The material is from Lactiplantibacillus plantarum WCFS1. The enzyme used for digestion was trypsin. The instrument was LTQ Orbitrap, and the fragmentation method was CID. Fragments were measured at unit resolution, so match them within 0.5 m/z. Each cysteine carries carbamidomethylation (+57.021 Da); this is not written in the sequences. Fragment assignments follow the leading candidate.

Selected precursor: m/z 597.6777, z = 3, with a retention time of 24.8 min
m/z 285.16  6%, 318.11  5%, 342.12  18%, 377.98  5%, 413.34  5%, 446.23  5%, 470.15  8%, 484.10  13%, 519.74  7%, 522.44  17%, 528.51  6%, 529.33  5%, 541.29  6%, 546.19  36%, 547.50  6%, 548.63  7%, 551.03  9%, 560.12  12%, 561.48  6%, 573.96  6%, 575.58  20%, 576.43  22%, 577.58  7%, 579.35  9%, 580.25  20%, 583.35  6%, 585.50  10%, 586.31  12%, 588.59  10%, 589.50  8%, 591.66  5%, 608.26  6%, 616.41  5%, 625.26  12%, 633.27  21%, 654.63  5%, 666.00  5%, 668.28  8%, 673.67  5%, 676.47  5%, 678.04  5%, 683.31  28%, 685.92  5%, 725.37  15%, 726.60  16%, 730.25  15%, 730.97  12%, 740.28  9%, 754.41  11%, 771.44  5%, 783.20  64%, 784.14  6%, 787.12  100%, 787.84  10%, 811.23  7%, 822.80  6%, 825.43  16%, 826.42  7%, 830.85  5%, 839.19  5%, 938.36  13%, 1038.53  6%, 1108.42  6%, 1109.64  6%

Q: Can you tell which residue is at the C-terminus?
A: R, arginine.

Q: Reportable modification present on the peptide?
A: Negative.

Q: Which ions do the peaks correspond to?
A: {"342.12": "b_3+", "413.34": "y_8++", "470.15": "y_9++", "484.10": "b_9++ or y_14+++", "522.44": "y_15+++", "546.19": "y_5+", "560.12": "y_16+++", "633.27": "y_12++", "683.31": "y_6+", "725.37": "y_14++", "740.28": "b_7+", "754.41": "y_7+", "783.20": "y_15++", "825.43": "y_8+", "826.42": "y_8+ iso1", "938.36": "y_9+"}

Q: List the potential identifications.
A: LLDGKNVIIAAHGNSLR
Estimated confidence: 99%

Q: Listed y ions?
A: y5, y6, y7, y8, y9, y12, y14, y15 and y16.

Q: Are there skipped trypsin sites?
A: 1 missed, following K5.

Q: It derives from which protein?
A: 2,3-bisphosphoglycerate-dependent phosphoglycerate mutase 2 (gpmA2, Q88T35), residues 171 to 187.